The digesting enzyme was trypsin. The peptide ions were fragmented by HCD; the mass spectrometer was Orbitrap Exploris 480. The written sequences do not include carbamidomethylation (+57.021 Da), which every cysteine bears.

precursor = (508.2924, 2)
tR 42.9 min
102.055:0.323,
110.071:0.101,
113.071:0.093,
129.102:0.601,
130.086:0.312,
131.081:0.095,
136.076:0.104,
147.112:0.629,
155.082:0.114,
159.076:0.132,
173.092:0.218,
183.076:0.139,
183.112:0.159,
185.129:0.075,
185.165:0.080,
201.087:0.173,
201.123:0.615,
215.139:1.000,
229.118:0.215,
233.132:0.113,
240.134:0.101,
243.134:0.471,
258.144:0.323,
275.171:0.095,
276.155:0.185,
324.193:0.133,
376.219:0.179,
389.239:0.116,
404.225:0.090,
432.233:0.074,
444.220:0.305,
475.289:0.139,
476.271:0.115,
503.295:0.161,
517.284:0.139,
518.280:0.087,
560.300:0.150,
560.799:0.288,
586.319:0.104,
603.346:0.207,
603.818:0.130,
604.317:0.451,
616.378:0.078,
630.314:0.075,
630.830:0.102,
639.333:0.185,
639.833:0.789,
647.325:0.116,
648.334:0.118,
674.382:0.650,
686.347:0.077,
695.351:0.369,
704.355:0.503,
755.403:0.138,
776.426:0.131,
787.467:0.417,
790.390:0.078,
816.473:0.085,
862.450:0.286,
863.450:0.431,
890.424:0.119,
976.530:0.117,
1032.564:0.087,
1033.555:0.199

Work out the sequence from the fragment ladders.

The neutral mass calculated from the precursor m/z 508.2924 and charge 2+ is 1014.570 Da.

y series (read from the C-terminus; start 19.018, water plus a proton):
y1 147.112: +128.094 = K
y2 275.171: +128.059 = Q
y3 376.219: +101.048 = T
y4 475.289: +99.070 = V
y5 603.346: +128.057 = Q
y6 674.382: +71.036 = A
y7 787.467: +113.085 = L/I
From the final y ion to the full peptide (MH+): 228.11 = a gap consistent with D + L/I, or E + V, or M + P

What the steps support is <228.11>LAQVTQK; they leave the rest open. Any L could be I.

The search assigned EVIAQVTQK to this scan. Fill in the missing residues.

EV weighs 228.111, for the gap of 228.11.
Peptide mass: 1014.571 Da (calculated).

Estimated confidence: 0.99
Peak annotations: 102.055 [a1] | 129.102 [y1-H2O] | 130.086 [y1-NH3] | 147.112 [y1] | 201.123 [a2] | 229.118 [b2] | 258.144 [y2-NH3] | 275.171 [y2] | 324.193 [b3-H2O] | 376.219 [y3] | 475.289 [y4] | 586.319 [y5-NH3] | 603.346 [y5] | 674.382 [y6] | 787.467 [y7]
Probable second peptide in the scan: IEASSGLSKEEIEK (3+), giving 243.134 [b2] | 276.155 [y2] | 389.239 [y3] | 518.280 [y4] | 647.325 [y5] | 862.450 [y7]